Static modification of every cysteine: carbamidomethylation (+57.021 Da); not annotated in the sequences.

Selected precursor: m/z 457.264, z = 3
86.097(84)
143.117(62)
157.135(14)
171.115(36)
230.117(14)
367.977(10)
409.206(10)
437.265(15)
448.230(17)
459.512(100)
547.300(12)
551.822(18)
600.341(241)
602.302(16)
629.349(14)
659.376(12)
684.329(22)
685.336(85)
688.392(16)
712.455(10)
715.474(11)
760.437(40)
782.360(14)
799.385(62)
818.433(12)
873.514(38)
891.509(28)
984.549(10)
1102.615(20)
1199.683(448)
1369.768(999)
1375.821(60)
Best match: GLPTQLTDQLKR - fairly confident
Formula: C59H104N18O19; Calculated monoisotopic mass: 1368.7725 Da
Fragment assignments:
86.097(84) immonium L/I
143.117(62) a2
157.135(14) ?
171.115(36) b2
230.117(14) int. TQ
367.977(10) ?
409.206(10) ?
437.265(15) y7^2
448.230(17) ?
459.512(100) ?
547.300(12) ?
551.822(18) y9^2
600.341(241) y10^2
602.302(16) ?
629.349(14) ?
659.376(12) y5
684.329(22) ?
685.336(85) ?
688.392(16) ?
712.455(10) ?
715.474(11) ?
760.437(40) y6
782.360(14) ?
799.385(62) ?
818.433(12) ?
873.514(38) y7
891.509(28) ?
984.549(10) y8-NH3
1102.615(20) y9
1199.683(448) y10
1369.768(999) ?
1375.821(60) ?

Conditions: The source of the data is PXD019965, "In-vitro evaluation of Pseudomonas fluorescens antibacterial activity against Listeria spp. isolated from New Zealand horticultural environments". Sample species: Pseudomonas fluorescens. Recorded for this sample: material: cells; medium: BHI broth; time: 24 h growth; extract: whole-cell lysate, tryptic digest. The sample was digested using trypsin. The experiment used TripleTOF 6600 as its mass spectrometer.